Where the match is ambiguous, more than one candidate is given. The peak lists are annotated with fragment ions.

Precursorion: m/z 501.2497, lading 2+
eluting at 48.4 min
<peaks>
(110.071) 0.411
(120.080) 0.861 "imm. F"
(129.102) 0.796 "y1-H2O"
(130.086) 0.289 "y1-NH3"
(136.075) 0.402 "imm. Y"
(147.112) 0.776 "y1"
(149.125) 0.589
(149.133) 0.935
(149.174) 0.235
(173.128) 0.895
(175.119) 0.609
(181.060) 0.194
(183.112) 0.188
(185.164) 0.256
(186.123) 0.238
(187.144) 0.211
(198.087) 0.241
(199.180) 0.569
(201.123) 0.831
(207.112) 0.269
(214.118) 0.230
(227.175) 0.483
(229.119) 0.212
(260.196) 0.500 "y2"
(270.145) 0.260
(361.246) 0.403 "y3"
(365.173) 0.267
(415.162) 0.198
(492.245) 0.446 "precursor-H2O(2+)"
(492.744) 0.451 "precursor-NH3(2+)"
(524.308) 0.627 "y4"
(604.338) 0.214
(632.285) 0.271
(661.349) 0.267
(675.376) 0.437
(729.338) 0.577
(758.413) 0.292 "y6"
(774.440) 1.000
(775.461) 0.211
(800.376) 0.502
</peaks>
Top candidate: QDSFYTLK 99%
Elemental formula: C46H68N10O15
Theoretical neutral mass: 1000.4866 Da
Precursor error: -1.7 ppm
Bonds covered: 5 of 7
Source protein: Ras-related protein Rab-31 (RAB31, Q13636)
Protein positions: 91-98
Taxon: Homo sapiens

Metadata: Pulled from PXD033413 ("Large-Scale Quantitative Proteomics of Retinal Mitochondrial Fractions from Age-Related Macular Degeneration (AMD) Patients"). Organism(s): Homo sapiens. Recorded for this sample: material: retinal pigment epithelium, organelle-enriched fraction; clinical group: early AMD (Minnesota Grading System stage 2). The sample was digested using trypsin. Measurements were performed with Orbitrap Fusion Lumos as the instrument.